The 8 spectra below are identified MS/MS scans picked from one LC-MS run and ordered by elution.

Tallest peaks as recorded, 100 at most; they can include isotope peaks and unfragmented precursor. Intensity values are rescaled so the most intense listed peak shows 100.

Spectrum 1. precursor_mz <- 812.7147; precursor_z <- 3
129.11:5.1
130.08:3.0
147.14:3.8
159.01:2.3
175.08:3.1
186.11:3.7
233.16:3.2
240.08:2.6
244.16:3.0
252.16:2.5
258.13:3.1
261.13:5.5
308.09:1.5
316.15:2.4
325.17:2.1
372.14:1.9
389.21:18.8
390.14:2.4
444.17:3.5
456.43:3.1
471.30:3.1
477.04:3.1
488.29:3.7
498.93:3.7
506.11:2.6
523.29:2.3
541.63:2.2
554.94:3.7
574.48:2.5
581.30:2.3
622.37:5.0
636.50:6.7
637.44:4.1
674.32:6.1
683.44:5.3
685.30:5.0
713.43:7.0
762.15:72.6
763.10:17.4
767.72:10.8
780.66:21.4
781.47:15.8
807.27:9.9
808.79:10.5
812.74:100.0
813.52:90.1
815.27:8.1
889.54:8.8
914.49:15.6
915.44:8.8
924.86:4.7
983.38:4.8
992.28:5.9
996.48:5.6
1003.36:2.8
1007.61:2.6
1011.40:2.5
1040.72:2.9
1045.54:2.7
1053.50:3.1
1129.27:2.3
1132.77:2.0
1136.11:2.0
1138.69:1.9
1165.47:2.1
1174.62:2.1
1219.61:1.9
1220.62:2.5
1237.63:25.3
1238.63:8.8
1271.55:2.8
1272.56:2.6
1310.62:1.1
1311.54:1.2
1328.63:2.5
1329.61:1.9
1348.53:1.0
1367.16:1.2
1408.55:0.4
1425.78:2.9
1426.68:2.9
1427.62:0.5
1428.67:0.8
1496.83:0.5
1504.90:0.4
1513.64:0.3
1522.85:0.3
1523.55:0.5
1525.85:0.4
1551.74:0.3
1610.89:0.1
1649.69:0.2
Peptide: WEQKENVPPGPEACSVHQEGSK (99%)
Precursor mass error: +1.9 ppm; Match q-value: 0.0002
Annotation: {"147.14": "y1", "685.30": "y6", "1045.54": "y10", "523.29": "y10++", "1174.62": "y11", "1271.55": "y12", "636.50": "y12++", "1328.63": "y13", "1425.78": "y14", "713.43": "y14++", "762.15": "y15++", "316.15": "b2", "444.17": "b3", "815.27": "b6", "914.49": "b7", "1011.40": "b8", "554.94": "b9++", "1165.47": "b10", "129.11": "y1-H2O", "915.44": "b7 iso1", "1272.56": "y12 iso1", "1329.61": "y13 iso1", "1426.68": "y14 iso1"}

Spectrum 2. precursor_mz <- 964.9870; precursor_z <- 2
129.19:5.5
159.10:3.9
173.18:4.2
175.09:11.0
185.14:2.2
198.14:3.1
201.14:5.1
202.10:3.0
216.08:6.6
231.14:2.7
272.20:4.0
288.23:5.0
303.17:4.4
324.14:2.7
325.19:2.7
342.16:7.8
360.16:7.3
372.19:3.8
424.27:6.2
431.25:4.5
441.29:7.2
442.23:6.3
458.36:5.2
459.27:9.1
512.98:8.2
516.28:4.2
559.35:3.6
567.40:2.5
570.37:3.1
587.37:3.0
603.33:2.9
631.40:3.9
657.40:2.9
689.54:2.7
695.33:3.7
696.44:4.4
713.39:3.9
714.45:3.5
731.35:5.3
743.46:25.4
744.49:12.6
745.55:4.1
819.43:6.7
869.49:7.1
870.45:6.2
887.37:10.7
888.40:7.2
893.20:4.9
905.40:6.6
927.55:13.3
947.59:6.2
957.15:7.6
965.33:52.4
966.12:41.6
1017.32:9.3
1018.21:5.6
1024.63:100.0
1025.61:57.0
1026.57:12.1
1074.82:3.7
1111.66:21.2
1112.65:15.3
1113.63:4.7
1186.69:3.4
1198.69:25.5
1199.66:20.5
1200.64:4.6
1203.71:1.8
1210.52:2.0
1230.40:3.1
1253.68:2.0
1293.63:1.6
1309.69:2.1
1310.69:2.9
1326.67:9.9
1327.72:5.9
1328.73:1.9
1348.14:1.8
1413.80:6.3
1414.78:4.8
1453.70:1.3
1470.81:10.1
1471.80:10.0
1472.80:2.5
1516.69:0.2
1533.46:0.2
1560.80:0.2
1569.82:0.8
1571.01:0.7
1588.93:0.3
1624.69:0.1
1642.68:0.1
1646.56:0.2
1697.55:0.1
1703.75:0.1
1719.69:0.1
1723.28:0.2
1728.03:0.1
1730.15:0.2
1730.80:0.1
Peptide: GSSQVGSQSSPPSPSTGLLR (99%)
Precursor mass error: -0.3 ppm; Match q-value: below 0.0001
Annotation: {"175.09": "y1", "288.23": "y2", "458.36": "y4", "559.35": "y5", "743.46": "y7", "927.55": "y9", "1024.63": "y10", "512.98": "y10++", "1111.66": "y11", "1198.69": "y12", "1326.67": "y13", "1413.80": "y14", "1470.81": "y15", "893.20": "y18++", "360.16": "b4", "459.27": "b5", "516.28": "b6", "603.33": "b7", "731.35": "b8", "905.40": "b10", "1186.69": "b13", "1309.69": "y13-NH3", "342.16": "b4-H2O", "713.39": "b8-H2O", "887.37": "b10-H2O", "431.25": "a5", "744.49": "y7 iso1", "1025.61": "y10 iso1", "1112.65": "y11 iso1", "1199.66": "y12 iso1", "1327.72": "y13 iso1", "1414.78": "y14 iso1"}

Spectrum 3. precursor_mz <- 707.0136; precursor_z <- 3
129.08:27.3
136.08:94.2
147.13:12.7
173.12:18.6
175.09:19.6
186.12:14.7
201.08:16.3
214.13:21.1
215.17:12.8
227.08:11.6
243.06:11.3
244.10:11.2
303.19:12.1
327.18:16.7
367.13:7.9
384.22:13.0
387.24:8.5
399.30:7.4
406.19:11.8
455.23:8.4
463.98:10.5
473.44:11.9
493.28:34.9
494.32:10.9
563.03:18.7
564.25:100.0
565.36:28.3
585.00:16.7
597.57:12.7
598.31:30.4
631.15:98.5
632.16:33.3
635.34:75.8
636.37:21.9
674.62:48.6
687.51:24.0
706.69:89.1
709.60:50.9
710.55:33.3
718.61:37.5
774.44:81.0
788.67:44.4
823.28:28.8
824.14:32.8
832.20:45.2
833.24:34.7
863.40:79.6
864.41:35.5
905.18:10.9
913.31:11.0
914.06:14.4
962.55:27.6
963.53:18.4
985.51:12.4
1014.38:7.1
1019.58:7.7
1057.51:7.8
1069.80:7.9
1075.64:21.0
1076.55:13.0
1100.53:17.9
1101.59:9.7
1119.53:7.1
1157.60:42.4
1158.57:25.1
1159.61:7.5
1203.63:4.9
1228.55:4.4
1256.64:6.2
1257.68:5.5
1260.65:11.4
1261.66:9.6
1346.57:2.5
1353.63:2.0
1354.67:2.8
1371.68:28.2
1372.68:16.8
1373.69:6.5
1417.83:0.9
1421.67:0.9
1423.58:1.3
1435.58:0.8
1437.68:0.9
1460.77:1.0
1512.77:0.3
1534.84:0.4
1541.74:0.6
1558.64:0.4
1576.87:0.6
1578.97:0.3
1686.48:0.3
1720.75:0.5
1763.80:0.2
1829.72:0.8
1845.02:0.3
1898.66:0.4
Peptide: (ac)-TTYRPLPNDGVDLAASCGAR (99%)
Precursor mass error: +1.2 ppm; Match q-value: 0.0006
Annotation: {"175.09": "y1", "303.19": "y3", "406.19": "y4", "493.28": "y5", "635.34": "y7", "863.40": "y9", "962.55": "y10", "1019.58": "y11", "774.44": "b6", "985.51": "b8", "1100.53": "b9", "1157.60": "b10", "1256.64": "b11", "1371.68": "b12", "227.08": "b2-H2O", "1354.67": "b12-NH3", "564.25": "y6 or b4", "136.08": "Y immonium", "494.32": "y5 iso1", "636.37": "y7 iso1", "864.41": "y9 iso1", "963.53": "y10 iso1", "1101.59": "b9 iso1", "1158.57": "b10 iso1", "1257.68": "b11 iso1", "1372.68": "b12 iso1"}

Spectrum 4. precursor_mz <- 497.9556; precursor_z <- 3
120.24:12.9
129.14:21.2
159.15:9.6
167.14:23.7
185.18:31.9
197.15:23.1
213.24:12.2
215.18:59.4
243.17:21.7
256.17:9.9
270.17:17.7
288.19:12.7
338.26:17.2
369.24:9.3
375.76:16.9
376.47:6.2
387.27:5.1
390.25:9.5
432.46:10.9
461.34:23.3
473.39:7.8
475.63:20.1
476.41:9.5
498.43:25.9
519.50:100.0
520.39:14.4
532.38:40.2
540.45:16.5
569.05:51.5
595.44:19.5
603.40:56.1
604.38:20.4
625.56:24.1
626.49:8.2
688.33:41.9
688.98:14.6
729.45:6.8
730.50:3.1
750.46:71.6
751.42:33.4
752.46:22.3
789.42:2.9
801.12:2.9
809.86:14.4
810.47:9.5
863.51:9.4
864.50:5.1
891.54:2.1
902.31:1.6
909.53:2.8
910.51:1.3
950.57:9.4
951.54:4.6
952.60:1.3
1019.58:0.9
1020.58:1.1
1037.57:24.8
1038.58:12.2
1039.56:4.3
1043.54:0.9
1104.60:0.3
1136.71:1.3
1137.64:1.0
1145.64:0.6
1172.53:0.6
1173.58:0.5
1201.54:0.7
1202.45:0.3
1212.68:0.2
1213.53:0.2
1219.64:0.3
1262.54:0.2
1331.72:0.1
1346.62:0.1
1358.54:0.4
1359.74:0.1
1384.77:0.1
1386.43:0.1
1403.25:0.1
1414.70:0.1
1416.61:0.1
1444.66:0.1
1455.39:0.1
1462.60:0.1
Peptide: ELLVSSIFAAASRK (99%)
Precursor mass error: -0.5 ppm; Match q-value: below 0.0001
Annotation: {"390.25": "y3", "461.34": "y4", "532.38": "y5", "603.40": "y6", "750.46": "y7", "375.76": "y7++", "863.51": "y8", "432.46": "y8++", "950.57": "y9", "475.63": "y9++", "1037.57": "y10", "519.50": "y10++", "1136.71": "y11", "569.05": "y11++", "625.56": "y12++", "243.17": "b2", "595.44": "b12++", "129.14": "y1-H2O", "338.26": "b3-H2O", "215.18": "a2", "120.24": "F immonium", "604.38": "y6 iso1", "751.42": "y7 iso1", "864.50": "y8 iso1", "951.54": "y9 iso1", "1038.58": "y10 iso1", "1137.64": "y11 iso1"}

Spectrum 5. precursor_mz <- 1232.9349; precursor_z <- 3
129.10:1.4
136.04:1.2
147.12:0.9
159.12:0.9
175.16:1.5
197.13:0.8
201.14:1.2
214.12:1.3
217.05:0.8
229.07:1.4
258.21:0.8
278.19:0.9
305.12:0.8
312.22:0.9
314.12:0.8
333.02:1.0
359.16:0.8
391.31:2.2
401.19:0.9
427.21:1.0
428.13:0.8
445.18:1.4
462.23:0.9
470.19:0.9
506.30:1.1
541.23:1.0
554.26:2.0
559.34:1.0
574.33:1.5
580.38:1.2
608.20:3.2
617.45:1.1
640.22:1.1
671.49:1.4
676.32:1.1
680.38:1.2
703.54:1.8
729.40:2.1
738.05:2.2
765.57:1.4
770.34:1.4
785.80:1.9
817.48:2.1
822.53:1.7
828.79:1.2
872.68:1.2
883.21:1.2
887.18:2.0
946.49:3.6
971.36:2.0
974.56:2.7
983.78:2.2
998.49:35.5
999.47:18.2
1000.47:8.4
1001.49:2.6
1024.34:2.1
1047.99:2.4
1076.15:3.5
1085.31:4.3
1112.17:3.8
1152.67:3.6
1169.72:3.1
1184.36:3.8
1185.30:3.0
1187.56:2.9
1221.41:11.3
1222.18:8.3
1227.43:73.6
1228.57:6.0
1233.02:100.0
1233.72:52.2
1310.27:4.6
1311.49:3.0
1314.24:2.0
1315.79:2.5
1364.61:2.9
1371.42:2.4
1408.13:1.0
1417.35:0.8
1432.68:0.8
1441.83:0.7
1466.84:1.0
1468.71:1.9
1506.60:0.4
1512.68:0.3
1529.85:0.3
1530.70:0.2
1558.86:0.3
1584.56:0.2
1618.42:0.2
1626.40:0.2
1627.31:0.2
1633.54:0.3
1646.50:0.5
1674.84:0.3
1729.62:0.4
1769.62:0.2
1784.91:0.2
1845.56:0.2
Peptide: QLSDIEERHNHDLSSYQDTIQQLENELRGTK (99%)
Precursor mass error: +1.4 ppm; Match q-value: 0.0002
Annotation: {"574.33": "y5", "703.54": "y6", "817.48": "y7", "946.49": "y8", "1187.56": "y10", "1315.79": "y11", "887.18": "y15++", "1112.17": "y19++", "1085.31": "y27+++", "1152.67": "y29+++", "971.36": "b8", "738.05": "b12++", "998.49": "y25-H2O+++ or b25+++"}

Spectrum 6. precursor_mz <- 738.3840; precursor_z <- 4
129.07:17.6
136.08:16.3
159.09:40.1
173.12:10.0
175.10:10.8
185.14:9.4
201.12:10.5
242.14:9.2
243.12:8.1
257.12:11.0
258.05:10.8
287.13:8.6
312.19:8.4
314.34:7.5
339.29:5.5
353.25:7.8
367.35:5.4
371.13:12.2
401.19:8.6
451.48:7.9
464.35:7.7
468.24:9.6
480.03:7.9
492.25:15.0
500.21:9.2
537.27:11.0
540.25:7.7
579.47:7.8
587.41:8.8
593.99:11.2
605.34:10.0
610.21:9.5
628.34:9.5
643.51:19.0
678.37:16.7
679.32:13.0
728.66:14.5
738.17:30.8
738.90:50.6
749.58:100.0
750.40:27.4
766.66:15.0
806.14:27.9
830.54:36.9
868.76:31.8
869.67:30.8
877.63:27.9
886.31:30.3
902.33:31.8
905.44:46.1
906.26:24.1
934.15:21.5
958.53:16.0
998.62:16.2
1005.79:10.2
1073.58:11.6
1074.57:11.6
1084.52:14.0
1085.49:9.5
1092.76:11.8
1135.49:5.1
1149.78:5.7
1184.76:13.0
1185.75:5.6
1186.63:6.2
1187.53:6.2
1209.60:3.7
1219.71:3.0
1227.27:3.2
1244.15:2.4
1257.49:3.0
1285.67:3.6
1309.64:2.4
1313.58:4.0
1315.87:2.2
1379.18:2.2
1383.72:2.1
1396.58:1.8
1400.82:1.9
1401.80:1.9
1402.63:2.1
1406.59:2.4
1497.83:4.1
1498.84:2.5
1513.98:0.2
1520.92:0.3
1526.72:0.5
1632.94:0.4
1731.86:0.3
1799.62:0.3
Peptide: NGDINLQEAEIQQPDVLDNKESVILR (99%)
Precursor mass error: +0.9 ppm; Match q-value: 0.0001
Annotation: {"175.10": "y1", "401.19": "y3", "587.41": "y5", "958.53": "y8", "480.03": "y8++", "1073.58": "y9", "1186.63": "y10", "593.99": "y10++", "1285.67": "y11", "643.51": "y11++", "1400.82": "y12", "1497.83": "y13", "749.58": "y13++", "877.63": "y15++", "934.15": "y16++", "998.62": "y17++", "287.13": "b3", "314.34": "b6++", "1084.52": "b10", "1383.72": "y12-NH3", "868.76": "y15-H2O++", "610.21": "b6-NH3", "500.21": "y4 or y13+++", "1085.49": "b10 iso1", "1401.80": "y12 iso1", "1498.84": "y13 iso1"}

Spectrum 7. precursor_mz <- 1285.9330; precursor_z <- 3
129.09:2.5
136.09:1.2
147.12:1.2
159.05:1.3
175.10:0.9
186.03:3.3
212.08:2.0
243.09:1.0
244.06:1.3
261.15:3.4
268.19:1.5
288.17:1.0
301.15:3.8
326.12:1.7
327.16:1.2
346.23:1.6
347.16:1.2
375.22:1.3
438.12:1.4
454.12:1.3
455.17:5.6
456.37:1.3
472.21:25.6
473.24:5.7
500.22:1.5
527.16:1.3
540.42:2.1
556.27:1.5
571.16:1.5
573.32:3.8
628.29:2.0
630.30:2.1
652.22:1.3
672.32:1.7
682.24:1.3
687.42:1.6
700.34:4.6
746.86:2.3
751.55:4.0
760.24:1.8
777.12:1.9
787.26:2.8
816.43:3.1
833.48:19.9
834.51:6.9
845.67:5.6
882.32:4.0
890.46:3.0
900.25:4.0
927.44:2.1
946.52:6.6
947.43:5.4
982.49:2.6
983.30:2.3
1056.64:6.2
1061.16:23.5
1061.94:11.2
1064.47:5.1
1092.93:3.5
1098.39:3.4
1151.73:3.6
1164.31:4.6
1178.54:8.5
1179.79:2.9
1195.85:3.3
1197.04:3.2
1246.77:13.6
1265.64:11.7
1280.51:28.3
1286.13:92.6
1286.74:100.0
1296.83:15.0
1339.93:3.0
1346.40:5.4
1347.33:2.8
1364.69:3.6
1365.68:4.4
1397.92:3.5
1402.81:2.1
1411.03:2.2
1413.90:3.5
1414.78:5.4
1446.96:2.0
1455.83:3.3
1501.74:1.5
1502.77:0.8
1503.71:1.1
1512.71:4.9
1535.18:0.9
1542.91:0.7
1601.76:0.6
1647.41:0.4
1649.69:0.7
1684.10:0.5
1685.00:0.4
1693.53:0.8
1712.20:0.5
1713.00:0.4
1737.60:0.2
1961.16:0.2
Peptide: TDSTGTHSLYTTYKDYEIMFHVSTMLPYTPNNK (99%)
Precursor mass error: -0.9 ppm; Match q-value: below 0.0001
Annotation: {"147.12": "y1", "261.15": "y2", "375.22": "y3", "472.21": "y4", "573.32": "y5", "833.48": "y7", "946.52": "y8", "1178.54": "y10", "1364.69": "y12", "1501.74": "y13", "751.55": "y13++", "890.46": "y15++", "1535.18": "y25++", "700.34": "b7", "787.26": "b8", "900.25": "b9", "1164.31": "b11", "982.49": "b17++", "1246.77": "b21++", "1339.93": "b23++", "1455.83": "b25++", "129.09": "y1-H2O", "243.09": "y2-H2O", "244.06": "y2-NH3", "455.17": "y4-NH3", "556.27": "y5-NH3", "816.43": "y7-NH3", "682.24": "b7-H2O", "882.32": "b9-H2O", "672.32": "a7", "1265.64": "y11 or b12", "136.09": "Y immonium", "473.24": "y4 iso1", "834.51": "y7 iso1", "1502.77": "y13 iso1"}

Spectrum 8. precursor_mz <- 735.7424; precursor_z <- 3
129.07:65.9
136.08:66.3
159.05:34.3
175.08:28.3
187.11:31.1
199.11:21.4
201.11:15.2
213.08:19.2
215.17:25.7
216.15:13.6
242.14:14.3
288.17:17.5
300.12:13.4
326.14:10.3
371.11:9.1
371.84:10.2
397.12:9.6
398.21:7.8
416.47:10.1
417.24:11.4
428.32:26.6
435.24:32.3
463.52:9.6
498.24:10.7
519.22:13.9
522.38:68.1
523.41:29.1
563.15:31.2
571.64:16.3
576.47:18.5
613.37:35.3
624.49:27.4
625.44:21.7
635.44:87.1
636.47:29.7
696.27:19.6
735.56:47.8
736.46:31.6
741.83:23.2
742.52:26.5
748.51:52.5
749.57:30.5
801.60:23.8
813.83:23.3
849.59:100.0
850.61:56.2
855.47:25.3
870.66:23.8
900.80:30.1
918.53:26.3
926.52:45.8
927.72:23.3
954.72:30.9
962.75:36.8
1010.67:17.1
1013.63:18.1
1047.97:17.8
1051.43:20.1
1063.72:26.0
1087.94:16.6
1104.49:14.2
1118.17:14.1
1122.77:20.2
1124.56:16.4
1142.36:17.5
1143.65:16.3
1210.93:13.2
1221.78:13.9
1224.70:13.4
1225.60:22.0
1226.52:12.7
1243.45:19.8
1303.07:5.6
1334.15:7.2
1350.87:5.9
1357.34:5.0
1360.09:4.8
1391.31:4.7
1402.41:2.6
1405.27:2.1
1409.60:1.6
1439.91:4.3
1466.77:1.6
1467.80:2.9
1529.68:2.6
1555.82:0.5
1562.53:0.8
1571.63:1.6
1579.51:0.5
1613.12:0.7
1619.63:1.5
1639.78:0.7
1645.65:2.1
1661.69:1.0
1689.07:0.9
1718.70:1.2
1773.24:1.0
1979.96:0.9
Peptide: KSLSNPDIASETLTLLSFLR (99%)
Precursor mass error: +0.1 ppm; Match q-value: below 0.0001
Annotation: {"175.08": "y1", "288.17": "y2", "435.24": "y3", "522.38": "y4", "635.44": "y5", "748.51": "y6", "849.59": "y7", "962.75": "y8", "1063.72": "y9", "1350.87": "y12", "742.52": "b7", "371.84": "b7++", "855.47": "b8", "428.32": "b8++", "926.52": "b9", "1013.63": "b10", "571.64": "b11++", "417.24": "y3-H2O", "199.11": "b2-NH3", "498.24": "b10-H2O++", "613.37": "b12-H2O++", "1439.91": "b14-H2O", "523.41": "y4 iso1", "636.47": "y5 iso1", "749.57": "y6 iso1", "850.61": "y7 iso1", "927.72": "b9 iso1"}

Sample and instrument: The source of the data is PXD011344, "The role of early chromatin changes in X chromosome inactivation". The sample was sourced from Mus musculus. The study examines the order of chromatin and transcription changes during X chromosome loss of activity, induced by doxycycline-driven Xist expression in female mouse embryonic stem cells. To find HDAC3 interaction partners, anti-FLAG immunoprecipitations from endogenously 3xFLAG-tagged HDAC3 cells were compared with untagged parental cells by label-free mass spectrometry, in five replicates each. Sample conditions: strain: TX1072 female embryonic stem cell line or derived clone; material: embryonic stem cell nuclear extract; extract: anti-FLAG immunoprecipitation, on-bead digest. The protease used was trypsin. The measurements used Orbitrap Fusion as the mass spectrometer and HCD for fragmentation. MS2 resolution: low (0.5 m/z tolerance).